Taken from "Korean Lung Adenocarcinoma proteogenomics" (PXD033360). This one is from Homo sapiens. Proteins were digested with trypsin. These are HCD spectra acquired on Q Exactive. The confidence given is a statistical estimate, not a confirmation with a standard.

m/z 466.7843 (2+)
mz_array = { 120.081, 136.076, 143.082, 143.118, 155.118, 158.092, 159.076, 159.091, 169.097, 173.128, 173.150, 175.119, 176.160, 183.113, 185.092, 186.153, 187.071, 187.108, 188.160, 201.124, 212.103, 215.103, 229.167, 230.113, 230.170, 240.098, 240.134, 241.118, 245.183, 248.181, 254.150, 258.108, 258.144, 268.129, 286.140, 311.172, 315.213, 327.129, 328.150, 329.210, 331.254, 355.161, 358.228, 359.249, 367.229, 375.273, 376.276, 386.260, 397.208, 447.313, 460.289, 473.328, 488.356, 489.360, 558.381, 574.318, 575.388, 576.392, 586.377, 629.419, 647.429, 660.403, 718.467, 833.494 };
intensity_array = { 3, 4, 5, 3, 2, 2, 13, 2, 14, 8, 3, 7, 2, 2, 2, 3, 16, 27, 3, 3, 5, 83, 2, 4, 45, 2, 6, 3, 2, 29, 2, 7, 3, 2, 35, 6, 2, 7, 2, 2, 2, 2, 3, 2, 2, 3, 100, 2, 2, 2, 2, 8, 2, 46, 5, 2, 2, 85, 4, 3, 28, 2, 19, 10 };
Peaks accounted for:
376.28 y1
489.36 y2
576.39 y3
647.43 y4
718.47 y5
833.49 y6
215.10 b2
286.14 b3
359.25 y1-NH3
558.38 y3-H2O
629.42 y4-H2O
315.21 y4-H2O²⁺
268.13 b3-H2O
187.11 a2
258.14 a3
143.08 int(AA)
159.08 int(AS)
173.13 int(SL-CO)
183.11 int(SL-H2O)
187.07 int(DA)
201.12 int(SL)
212.10 int(AAS-H2O)
230.11 int(AAS)
258.11 int(DAA)
230.17 tag ion
Leading candidate: VDAASLK[+229.1629] [secure, 99%]
Modifications: a TMT 6/10/11-plex tag on K7
Formula: C38[13C]4H74N9[15N]O13
Precursor error: -0.1 ppm
Explained intensity: 79%
Cleavages seen: 6 of 6
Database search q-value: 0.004
Protein match: Decorin (DCN, P07585)
Species: Homo sapiens
Order not shown by the fragments: none